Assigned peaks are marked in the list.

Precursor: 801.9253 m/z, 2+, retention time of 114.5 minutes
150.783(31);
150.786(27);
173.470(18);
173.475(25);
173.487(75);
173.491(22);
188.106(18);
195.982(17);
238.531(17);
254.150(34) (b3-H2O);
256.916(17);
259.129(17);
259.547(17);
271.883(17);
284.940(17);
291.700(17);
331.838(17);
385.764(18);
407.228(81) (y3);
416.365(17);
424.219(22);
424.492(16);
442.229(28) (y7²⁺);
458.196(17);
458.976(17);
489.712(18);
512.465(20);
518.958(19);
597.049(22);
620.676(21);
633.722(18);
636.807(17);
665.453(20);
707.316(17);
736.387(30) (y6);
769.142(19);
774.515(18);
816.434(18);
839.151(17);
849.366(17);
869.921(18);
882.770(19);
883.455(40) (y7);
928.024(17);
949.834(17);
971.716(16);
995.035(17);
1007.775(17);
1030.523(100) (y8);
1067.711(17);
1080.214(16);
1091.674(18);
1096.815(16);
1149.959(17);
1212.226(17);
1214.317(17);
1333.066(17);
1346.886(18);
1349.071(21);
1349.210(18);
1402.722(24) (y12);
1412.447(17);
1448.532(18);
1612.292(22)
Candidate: ISATSIFFESLPYK
Reliability: 0.90
Other contenders: none in contention
PTMs: none
Chemical formula: C77H115N15O22
Precursor mass error: +1.2 ppm
Backbone bonds with an ion: 5 of 13
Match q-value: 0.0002
Neutral mass: 1601.836 Da

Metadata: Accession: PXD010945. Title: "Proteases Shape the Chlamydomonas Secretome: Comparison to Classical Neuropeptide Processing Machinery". Sample organism: Chlamydomonas reinhardtii. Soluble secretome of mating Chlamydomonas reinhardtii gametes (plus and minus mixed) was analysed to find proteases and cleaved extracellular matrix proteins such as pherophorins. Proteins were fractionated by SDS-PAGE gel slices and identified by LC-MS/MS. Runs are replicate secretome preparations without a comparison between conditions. Experimental condition: material: soluble secretome of mating gametes; extract: SDS-PAGE gel slice, tryptic digest. Protease used: trypsin. Instrument = Orbitrap Fusion.